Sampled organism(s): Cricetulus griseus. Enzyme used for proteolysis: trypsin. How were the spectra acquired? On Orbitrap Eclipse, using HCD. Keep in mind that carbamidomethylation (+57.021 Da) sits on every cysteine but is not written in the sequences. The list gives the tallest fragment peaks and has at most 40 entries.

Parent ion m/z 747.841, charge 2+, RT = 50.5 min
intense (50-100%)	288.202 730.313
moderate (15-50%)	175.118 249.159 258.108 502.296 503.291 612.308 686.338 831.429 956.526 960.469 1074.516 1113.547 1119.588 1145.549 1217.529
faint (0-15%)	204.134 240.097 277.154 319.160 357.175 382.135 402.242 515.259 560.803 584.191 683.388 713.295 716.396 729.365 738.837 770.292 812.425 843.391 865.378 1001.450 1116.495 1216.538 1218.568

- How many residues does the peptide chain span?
  A total of 13 residues.

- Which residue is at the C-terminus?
  Arginine, written R.

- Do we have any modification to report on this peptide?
  Yes, the peptide bears acetylation on the N-terminus.

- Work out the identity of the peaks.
  y1 175.118
b3 382.135
y4 515.259
b5 584.191
y5 612.308
prec-18^2+ 738.837
b7 770.292
y7 812.425
y10 1113.547

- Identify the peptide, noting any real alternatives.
  [+42.0106]-SDHSDVSLPPQDR
Probability: 99%

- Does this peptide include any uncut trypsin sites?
  It has none.

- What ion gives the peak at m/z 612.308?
  The peak at m/z 612.308 is the ion y5, which here means the last 5 residues (PPQDR), charge 1+.

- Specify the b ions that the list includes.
  b3, b5 and b7.